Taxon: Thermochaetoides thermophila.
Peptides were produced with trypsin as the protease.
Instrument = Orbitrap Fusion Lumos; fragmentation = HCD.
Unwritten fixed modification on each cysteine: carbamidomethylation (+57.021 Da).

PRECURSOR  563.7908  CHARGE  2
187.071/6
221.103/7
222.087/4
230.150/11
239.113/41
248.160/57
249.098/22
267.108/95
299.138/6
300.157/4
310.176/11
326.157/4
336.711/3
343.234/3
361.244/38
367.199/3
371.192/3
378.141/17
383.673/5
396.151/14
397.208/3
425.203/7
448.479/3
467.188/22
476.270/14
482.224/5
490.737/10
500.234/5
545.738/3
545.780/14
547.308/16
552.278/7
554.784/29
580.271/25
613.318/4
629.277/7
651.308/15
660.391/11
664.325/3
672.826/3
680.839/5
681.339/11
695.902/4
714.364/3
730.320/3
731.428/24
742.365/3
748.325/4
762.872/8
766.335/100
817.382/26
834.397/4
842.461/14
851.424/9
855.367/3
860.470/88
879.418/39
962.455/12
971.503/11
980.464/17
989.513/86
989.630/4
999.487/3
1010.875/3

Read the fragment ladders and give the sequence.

Precursor m/z 563.7908, charge 2+, neutral mass 1125.567 Da.

Take water plus a proton (19.018) as the start and read the y series from the C-terminus:
y2 248.160: +229.142 = a gap that could be K + T
y3 361.244: +113.084 = L/I
y4 476.270: +115.026 = D
y5 547.308: +71.038 = A
y6 660.391: +113.083 = L/I
y7 731.428: +71.037 = A
y8 860.470: +129.042 = E
y9 989.513: +129.043 = E
Spacing between the final y ion and MH+: 137.06 = H

The b ladder begins at 1.007 (a proton) and is read from the N-terminus:
b2 267.108: +266.101 = a gap that could be E + H
b3 396.151: +129.043 = E
b4 467.188: +71.037 = A
b5 580.271: +113.083 = L/I
b6 651.308: +71.037 = A
b7 766.335: +115.027 = D
b8 879.418: +113.083 = L/I
b9 980.464: +101.046 = T
Step from the last b ion to MH+ less water: 128.10 = K

Spectrum assigned to HEEALADLTK (calc. 1125.567 Da). Caveat: nothing in these steps tells L from I.

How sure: 99%
Interpreted peaks: 187.071: int. AD, 230.150: y2-H2O, 239.113: a2, 248.160: y2, 249.098: b2-H2O, 267.108: b2, 300.157: int. LAD, 326.157: b6 2+, 343.234: y3-H2O, 361.244: y3, 371.192: int. ALAD, 378.141: b3-H2O, 383.673: b7 2+, 396.151: b3, 467.188: b4, 476.270: y4, 490.737: b9 2+, 547.308: y5, 552.278: a5, 554.784: prec-H2O 2+, 580.271: b5, 651.308: b6, 660.391: y6, 731.428: y7, 748.325: b7-H2O, 766.335: b7, 842.461: y8-H2O, 851.424: a8, 860.470: y8, 879.418: b8, 962.455: b9-H2O, 971.503: y9-H2O, 980.464: b9, 989.513: y9